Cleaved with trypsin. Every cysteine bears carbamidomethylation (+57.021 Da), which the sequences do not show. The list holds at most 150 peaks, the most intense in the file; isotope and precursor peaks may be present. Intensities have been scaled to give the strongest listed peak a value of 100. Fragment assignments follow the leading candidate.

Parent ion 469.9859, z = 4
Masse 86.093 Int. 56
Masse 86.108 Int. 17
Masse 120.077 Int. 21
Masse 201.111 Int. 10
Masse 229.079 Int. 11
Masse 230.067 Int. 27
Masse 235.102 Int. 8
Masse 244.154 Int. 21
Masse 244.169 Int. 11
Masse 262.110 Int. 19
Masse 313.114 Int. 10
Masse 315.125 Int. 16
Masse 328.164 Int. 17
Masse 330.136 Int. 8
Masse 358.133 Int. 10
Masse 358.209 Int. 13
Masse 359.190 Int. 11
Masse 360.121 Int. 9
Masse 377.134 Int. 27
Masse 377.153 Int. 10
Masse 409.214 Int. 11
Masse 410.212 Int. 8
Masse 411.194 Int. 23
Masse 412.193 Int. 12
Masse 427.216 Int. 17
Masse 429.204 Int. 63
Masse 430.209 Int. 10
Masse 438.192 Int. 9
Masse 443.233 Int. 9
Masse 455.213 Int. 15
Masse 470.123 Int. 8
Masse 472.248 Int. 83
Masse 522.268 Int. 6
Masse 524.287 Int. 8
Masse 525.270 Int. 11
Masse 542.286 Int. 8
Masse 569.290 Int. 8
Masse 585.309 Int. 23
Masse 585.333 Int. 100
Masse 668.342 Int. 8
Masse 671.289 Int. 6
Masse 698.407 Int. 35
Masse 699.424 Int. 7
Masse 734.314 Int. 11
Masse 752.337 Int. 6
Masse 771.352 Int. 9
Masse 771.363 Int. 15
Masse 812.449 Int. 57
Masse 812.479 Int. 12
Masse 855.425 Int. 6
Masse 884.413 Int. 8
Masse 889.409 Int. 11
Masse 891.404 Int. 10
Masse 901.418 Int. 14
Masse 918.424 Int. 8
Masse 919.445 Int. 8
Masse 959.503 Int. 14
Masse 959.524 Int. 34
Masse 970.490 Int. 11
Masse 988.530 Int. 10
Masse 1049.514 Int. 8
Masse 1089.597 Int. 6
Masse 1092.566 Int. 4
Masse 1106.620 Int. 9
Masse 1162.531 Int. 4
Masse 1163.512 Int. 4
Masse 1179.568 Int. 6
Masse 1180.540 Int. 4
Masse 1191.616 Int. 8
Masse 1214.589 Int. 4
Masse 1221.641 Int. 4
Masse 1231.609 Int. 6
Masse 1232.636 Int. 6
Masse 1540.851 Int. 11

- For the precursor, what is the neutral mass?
  M = (m/z − 1.00728) × 4 = 1875.914 Da.

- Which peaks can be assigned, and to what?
  - 244.17: y_2 +PK
- 358.21: y_3 +N
- 472.25: y_4 +N
- 585.33: y_5 +L
- 698.41: y_6 +L
- 812.45: y_7 +N
- 959.52: y_8 +F
- 1106.62: y_9 +F
- 1221.64: y_10 +D
- 668.34: y_11(2+) +N
- 328.16: b_3 +VNN
- 429.20: b_4 +T
- 542.29: b_5 +L
- 771.36: b_7 +ND
- 918.42: b_8 +F
- 411.19: b_4-H2O
- 524.29: b_5-H2O
- 525.27: b_5-NH3
- 901.42: b_8-NH3
- 1162.53: b_10-NH3
- 522.27: internal FFNL
- 430.21: b_4+i

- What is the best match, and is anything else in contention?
  VNNTLNDFFNLLNNPK (prob. 99%)